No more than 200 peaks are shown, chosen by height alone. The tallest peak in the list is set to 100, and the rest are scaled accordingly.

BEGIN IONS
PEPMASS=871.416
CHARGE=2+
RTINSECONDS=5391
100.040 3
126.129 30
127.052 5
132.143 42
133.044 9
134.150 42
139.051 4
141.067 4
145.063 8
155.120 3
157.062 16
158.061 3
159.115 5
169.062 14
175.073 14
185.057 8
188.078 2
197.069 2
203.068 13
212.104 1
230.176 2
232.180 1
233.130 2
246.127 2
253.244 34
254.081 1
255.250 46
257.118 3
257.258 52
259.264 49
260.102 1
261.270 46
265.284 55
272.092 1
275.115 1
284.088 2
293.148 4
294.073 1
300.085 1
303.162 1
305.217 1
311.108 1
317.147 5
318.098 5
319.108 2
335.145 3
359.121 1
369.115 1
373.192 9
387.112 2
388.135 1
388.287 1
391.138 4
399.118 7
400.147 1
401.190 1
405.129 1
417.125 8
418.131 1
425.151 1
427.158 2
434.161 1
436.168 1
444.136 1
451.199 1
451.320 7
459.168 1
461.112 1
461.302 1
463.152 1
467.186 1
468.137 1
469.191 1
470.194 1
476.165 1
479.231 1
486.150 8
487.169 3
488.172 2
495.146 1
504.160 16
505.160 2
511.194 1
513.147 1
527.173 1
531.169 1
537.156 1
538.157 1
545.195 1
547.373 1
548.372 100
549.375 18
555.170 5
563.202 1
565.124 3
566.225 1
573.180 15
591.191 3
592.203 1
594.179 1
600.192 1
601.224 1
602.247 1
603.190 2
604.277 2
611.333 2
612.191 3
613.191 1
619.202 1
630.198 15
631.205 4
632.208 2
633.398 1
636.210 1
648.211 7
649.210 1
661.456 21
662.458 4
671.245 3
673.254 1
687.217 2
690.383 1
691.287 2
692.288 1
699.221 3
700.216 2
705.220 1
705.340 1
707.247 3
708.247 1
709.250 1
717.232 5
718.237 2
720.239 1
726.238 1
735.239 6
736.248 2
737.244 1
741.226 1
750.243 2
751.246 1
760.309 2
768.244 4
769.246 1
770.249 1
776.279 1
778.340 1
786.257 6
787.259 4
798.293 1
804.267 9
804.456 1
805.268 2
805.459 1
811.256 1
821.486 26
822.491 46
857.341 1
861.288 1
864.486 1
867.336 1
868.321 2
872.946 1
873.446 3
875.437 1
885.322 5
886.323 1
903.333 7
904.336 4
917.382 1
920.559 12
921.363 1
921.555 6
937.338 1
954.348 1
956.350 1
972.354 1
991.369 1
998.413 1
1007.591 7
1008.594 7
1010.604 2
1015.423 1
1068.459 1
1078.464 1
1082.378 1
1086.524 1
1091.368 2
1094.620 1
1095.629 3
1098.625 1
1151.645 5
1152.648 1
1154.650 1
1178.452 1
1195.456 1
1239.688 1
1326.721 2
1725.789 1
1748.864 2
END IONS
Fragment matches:
451.320  y1 +K(+304.21)
548.372  y2 +P
661.456  y3 +L
821.486  y4 +C(+57.02)
920.559  y5 +V
1007.591  y6 +S
1094.620  y7 +S
1151.645  y8 +G
100.040  b1 +(+42.01)-G
417.125  b4 +SDD
504.160  b5 +S
591.191  b6 +S
648.211  b7 +G
735.239  b8 +S
804.456  y4-NH3
611.333  y9-NH3²⁺
169.062  b2-H2O
284.088  b3-H2O
399.118  b4-H2O
486.150  b5-H2O
573.180  b6-H2O
630.198  b7-H2O
717.232  b8-H2O
804.267  b9-H2O
903.333  b10-H2O
476.165  a5
707.247  a8
373.192  VC(+57.02)L internal
133.044  Imm-C(cam)
305.217  cleaved tag
126.129  reporter
132.143  reporter
134.150  reporter
418.131  b4 isotope
505.160  b5 isotope
549.375  y2 isotope
631.205  b7-H2O isotope
632.208  b7-H2O 2nd isotope
649.210  b7 isotope
662.458  y3 isotope
708.247  a8 isotope
709.250  a8 2nd isotope
718.237  b8-H2O isotope
736.248  b8 isotope
805.268  b9-H2O isotope
805.459  y4-NH3 isotope
904.336  b10-H2O isotope
921.555  y5 isotope
1008.594  y6 isotope
1152.648  y8 isotope
Possible identities:
1) (+42.01)-GSDDSSGSSVC(+57.02)LPK(+304.21) | high
Elemental formula: C64[13C]7H117N17[15N]2O29S
Residues the ladder does not order: S2-D4

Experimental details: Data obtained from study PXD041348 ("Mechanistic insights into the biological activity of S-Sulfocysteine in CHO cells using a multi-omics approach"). The biological material was derived from Cricetulus griseus. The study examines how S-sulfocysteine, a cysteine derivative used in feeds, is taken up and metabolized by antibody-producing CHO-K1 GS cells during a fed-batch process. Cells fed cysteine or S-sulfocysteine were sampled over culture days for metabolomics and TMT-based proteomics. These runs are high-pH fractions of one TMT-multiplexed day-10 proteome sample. Sample conditions: run type: fraction series; strain: CHO-K1 GS; material: cells; extract: tryptic peptides, high pH reversed-phase fraction; fraction: fraction 1. Proteins were digested with trypsin. Tandem mass spectra were obtained on timsTOF Pro.